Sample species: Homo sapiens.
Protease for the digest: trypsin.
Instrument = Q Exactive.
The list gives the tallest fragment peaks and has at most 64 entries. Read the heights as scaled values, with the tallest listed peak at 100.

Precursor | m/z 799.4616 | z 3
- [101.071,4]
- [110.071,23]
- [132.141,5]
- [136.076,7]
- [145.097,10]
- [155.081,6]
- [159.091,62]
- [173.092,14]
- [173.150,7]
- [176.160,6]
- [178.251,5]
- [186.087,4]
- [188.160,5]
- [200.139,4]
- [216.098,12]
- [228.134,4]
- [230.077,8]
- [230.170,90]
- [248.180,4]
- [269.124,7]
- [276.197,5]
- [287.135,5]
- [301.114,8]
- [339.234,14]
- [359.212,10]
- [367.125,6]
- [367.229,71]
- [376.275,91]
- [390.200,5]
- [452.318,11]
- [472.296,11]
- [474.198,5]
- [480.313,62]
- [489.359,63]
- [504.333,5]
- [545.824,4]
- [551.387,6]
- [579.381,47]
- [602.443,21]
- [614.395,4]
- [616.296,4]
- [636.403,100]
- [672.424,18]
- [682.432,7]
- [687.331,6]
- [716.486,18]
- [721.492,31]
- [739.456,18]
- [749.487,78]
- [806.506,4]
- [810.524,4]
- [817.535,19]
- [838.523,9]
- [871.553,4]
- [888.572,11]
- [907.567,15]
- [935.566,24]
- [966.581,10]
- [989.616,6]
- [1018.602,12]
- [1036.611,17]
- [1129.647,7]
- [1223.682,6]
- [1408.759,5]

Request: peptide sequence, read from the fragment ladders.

The precursor at m/z 799.4616 with charge 3+ has a neutral mass of 2395.363 Da.

y series, read from the C-terminus, starting from water plus a proton (19.018):
y1 376.275: +357.257 = K(+229.16)
y2 489.359: +113.084 = L/I
y3 602.443: +113.084 = L/I
y4 716.486: +114.043 = N
y5 817.535: +101.049 = T
y6 888.572: +71.037 = A
y7 989.616: +101.044 = T
What remains between the final y ion and the whole peptide (MH+)? 1406.75 = a gap that this step does not resolve

The b series goes from the N-terminus, and its starting value is a proton (1.007):
b1 367.229: +366.222 = H with the terminal +229.16
b2 480.313: +113.084 = L/I
b3 579.381: +99.068 = V
b4 636.403: +57.022 = G
b5 749.487: +113.084 = L/I
b6 935.566: +186.079 = W
b7 1036.611: +101.045 = T

The complement of y 989.616 lies 371.15 from b 1036.611: a gap that this step does not resolve

Together the steps give (tmt)-HLVGLWT{371.15}TATNLLK(tmt), with each open stretch written as its mass. Read L as L or I.

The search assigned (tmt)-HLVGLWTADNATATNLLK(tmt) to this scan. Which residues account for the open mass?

371.15 = ADNA (calculated 371.144)
Total: 2395.363 Da calculated, 2395.363 Da from the precursor.

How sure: firm, 99%
Fragment annotation: 636.403: b4; 376.275: y1; 230.170: cleaved tag; 749.487: b5; 367.229: b1; 489.359: y2; 159.091: imm. W; 480.313: b2; 579.381: b3; 721.492: a5; 935.566: b6; 110.071: imm. H; 602.443: y3; 817.535: y5; 716.486: y4; 1036.611: b7; 907.567: a6; 173.092: int. TA; 339.234: a1; 1018.602: b7-H2O; 216.098: int. TN; 888.572: y6; 452.318: a2; 145.097: int. TA-CO; 230.077: int. DN; 301.114: int. ADN; 269.124: int. NAT-H2O; 989.616: y7; 551.387: a3; 155.081: int. TA-H2O; 287.135: int. NAT; 474.198: int. WTAD; 228.134: int. NL; 186.087: int. NA; 200.139: int. NL-CO